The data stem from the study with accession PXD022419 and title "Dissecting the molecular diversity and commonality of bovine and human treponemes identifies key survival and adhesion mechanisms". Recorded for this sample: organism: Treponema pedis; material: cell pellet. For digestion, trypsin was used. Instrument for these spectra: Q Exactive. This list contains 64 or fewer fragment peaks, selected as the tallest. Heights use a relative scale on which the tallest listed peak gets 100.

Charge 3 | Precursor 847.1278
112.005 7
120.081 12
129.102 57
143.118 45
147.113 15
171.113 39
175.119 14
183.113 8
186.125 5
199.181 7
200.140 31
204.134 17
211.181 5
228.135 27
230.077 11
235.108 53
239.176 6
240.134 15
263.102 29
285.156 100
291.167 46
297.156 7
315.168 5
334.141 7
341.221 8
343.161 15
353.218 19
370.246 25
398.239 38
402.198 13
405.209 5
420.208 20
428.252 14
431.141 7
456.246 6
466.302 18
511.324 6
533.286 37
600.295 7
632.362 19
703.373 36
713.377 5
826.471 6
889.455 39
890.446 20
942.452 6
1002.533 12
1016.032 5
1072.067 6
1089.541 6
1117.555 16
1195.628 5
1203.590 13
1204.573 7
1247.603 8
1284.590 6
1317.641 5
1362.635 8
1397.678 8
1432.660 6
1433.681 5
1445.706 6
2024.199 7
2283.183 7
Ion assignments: 147.11 -> y1 +K, 204.13 -> y2 +G, 291.17 -> y3 +S, 420.21 -> y4 +E, 533.29 -> y5 +L, 632.36 -> y6 +V, 1089.54 -> y10, 1203.59 -> y11 +N, 1445.71 -> y13 +EI, 171.11 -> b2 +GL, 285.16 -> b3 +N, 398.24 -> b4 +L, 511.32 -> b5 +I, 129.10 -> y1-H2O, 186.13 -> y2-H2O, 402.20 -> y4-H2O, 889.46 -> b17-NH3²⁺, 143.12 -> a2, 370.25 -> a4, 200.14 -> LN-CO internal, 228.14 -> LN internal, 230.08 -> ND internal, 341.22 -> LNL internal, 343.16 -> IND internal, 428.25 -> GIKE internal
Interpretation: GLNLILGDGIKEINDDNIVLESGK
Confidence: high, 99%
Calculated monoisotopic mass: 2538.3541 Da
Precursor mass error: +2.9 ppm
Matched intensity: 61%
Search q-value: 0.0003
Stretches of unproven order: G1-L2, L6-K11, E12-I13, D15-I18
Likely co-fragmented peptide: DFADEDIWGIQTER, charge 2, m/z 847.89; its peaks: 175.12 -> y1, 263.10 -> b2, 334.14 -> b3, 405.21 -> y3, 703.37 -> y6, 1002.53 -> y8